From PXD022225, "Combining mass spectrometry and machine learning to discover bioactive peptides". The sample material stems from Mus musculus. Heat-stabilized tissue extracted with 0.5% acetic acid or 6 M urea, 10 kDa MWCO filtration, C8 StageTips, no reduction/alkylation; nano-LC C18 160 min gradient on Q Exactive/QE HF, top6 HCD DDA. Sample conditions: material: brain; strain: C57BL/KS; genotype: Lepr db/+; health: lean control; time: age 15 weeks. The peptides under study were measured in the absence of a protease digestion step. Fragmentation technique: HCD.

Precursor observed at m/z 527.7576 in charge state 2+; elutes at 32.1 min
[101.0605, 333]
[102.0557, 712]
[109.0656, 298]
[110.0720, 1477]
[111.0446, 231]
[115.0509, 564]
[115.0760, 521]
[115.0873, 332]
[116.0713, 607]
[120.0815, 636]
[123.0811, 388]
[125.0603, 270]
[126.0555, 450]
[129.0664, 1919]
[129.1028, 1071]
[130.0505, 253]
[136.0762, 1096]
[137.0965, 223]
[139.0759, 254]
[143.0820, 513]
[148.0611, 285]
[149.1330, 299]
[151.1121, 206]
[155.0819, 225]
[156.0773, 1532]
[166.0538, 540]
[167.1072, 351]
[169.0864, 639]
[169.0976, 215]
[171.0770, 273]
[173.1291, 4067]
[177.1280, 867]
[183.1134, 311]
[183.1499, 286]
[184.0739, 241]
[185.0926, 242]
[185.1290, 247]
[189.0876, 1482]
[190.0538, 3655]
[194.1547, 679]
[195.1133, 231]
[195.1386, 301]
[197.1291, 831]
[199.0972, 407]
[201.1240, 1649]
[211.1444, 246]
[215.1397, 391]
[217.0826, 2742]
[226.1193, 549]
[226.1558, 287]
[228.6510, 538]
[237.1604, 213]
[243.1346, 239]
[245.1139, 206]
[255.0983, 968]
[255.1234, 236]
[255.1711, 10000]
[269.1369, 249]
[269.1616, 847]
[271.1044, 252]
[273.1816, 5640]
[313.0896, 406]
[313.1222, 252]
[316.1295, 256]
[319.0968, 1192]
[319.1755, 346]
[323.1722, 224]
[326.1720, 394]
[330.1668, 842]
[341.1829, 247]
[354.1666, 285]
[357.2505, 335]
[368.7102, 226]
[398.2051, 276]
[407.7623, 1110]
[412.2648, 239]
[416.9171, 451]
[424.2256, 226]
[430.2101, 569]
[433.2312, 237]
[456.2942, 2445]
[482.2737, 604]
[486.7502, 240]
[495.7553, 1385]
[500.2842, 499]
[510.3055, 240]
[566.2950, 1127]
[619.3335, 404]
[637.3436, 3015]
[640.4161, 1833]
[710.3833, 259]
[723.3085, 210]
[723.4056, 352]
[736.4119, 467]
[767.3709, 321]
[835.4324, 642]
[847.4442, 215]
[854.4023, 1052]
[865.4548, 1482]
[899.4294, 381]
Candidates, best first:
* [Acetyl]-M[Oxidation]EVPRLDH (confidence 95%)
Molecular formula: C44H71N13O15S | Bonds covered: 5 of 7 | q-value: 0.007 | Source protein: Phytanoyl-CoA hydroxylase-interacting protein-like (Phyhipl, Q8BGT8) | Residues: 1-8 | Species: Mus musculus | Residues the ladder does not order: P4-L6
Annotated peaks: 156.0773 = y1+ | 271.1044 = y2+ | 637.3436 = y5+ | 319.1755 = y5++ | 736.4119 = y6+ | 368.7102 = y6++ | 865.4548 = y7+ | 433.2312 = y7++ | 190.0538 = b1+ | 319.0968 = b2+ | 899.4294 = b7+ | 619.3335 = y5-H2O+ | 847.4442 = y7-H2O+ | 424.2256 = y7-H2O++ | 255.0983 = b2-CH4SO+ | 354.1666 = b3-CH4SO+ | 767.3709 = b6-NH3+ | 835.4324 = b7-CH4SO+ | 495.7553 = p-CH4SO++ | 102.0557 = imm. E | 110.0720 = imm. H